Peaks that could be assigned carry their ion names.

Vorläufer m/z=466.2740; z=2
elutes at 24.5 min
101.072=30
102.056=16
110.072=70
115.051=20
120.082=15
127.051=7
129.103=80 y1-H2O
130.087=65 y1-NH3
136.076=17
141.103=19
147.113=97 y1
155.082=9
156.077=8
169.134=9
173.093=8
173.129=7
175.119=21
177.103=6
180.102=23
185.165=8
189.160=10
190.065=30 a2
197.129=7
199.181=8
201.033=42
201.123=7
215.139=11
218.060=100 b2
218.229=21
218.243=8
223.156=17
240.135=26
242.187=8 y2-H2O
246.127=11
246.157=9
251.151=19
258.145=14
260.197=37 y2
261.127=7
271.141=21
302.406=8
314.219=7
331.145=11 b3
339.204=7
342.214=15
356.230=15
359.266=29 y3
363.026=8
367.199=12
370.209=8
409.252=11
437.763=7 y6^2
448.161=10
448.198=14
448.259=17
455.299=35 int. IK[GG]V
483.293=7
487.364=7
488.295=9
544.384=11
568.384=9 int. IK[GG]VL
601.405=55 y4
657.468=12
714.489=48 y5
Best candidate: GC[Carbamidomethyl]IK[GG]VLK, almost certain, 99%
PTMs: carbamidomethylation on C2 and a diglycine remnant of ubiquitin on K4 | Formula: C40H74N12O11S | Calculated mass: 930.5321 Da | Residues the ladder does not order: none

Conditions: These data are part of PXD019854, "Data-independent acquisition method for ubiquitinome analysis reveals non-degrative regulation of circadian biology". The sample was sourced from Homo sapiens. Enzyme used for proteolysis: trypsin. Precursors were fragmented using HCD; instrument: Q Exactive.